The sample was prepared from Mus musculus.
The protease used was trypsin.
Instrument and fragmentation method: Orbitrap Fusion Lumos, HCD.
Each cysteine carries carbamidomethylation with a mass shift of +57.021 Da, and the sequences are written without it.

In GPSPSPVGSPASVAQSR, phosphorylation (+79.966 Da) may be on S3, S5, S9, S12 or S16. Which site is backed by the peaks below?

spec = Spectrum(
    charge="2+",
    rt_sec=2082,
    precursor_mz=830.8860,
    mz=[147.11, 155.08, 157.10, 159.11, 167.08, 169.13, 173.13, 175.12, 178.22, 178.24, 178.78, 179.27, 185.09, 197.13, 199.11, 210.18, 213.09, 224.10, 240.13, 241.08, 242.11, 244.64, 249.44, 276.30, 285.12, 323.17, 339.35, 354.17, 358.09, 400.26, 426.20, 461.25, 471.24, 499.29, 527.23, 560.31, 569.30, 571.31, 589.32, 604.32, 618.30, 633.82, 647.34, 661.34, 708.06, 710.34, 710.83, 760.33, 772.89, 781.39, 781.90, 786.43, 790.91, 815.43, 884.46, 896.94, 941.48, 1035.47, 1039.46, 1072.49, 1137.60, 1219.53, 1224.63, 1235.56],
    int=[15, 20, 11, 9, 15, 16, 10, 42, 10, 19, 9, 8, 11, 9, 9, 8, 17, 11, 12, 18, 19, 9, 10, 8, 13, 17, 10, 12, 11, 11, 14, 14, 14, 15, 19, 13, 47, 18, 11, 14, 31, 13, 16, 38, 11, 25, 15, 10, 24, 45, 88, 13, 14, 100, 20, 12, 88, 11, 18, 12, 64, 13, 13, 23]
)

Assigned site S9: GPSPSPVGS(ph)PASVAQSR. ion(s): y6 at 647.34 and y8 at 815.43 | fits: S9 | does not fit: S12. Placement on S9 fits y12++ at 618.30, y10 at 1039.46 and y12 at 1235.56; placement on S5 does not. S9 fits y12++ at 618.30, y14++ at 710.34 and y12 at 1235.56; the alternative, S3, fails to.

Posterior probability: 99%
Fragment annotation:
mz,ion
175.12,y1
461.25,y4
560.31,y5
647.34,y6
815.43,y8
1039.46,y10
1235.56,y12
618.30,y12++
710.34,y14++
155.08,b2
242.11,b3
426.20,b5
884.46,y9-H3PO4
941.48,y10-H3PO4
471.24,y10-H3PO4++
1137.60,y12-H3PO4
569.30,y12-H3PO4++
1224.63,y13-H3PO4
224.10,b3-H2O
661.34,b8-H2O
781.90,parent-H3PO4++
157.10,int VG
167.08,int PS-H2O
169.13,int PV-CO
185.09,int PS
197.13,int PV